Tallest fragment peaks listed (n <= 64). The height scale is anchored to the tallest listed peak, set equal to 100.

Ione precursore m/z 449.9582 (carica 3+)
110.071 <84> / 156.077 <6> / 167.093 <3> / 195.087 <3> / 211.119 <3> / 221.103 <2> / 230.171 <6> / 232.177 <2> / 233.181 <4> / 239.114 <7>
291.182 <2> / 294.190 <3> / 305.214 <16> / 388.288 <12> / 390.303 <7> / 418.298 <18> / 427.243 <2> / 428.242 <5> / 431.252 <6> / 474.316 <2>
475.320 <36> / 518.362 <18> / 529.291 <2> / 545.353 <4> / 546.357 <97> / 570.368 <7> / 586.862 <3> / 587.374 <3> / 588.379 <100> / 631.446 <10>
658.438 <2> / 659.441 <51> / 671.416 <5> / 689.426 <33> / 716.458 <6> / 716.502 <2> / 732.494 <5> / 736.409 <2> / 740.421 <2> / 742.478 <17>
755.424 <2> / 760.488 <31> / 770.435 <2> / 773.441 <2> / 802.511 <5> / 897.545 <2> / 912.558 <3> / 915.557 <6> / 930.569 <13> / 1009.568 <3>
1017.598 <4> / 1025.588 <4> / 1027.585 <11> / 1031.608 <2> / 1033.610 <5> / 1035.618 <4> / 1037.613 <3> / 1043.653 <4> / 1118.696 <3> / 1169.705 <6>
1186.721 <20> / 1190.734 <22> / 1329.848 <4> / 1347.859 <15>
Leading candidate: (+304.21)-IGALTHK(+304.21)
ID confidence: almost certain, 99%
Modifications: a TMTpro tag on the N-terminus and a TMTpro tag on K7; Monoisotopic mass: 1346.8531 Da; Error: -0.3 ppm; Intensity explained: 75%; Cleavages seen: 6 of 6; Source protein: Hydroxyacylglutathione hydrolase, mitochondrial (Hagh, O35952); Observed mass: 1346.853 Da
Explained peaks: 110.071: immonium H | 211.119: int TH-CO | 221.103: int TH-H2O | 239.114: int TH | 305.214: whole tag | 390.303: a1 | 418.298: b1 | 475.320: b2 | 518.362: a3 | 546.357: b3 | 570.368: y2-H2O | 588.379: y2 | 631.446: a4 | 659.441: b4 | 671.416: y3-H2O | 689.426: y3 | 732.494: a5 | 742.478: b5-H2O | 760.488: b5 | 802.511: y4 | 897.545: b6 | 912.558: y6-H2O | 930.569: y6 | 1347.859: p

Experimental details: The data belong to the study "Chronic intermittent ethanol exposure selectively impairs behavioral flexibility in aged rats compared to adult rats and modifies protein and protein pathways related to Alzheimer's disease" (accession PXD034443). Species of origin: Rattus norvegicus. Sample conditions: material: hippocampus; time: aged (70 weeks old at start); tmt mix: ethanol gavage and water gavage rats; fraction: 18. Digestion: trypsin. Instrument of acquisition: Q Exactive HF.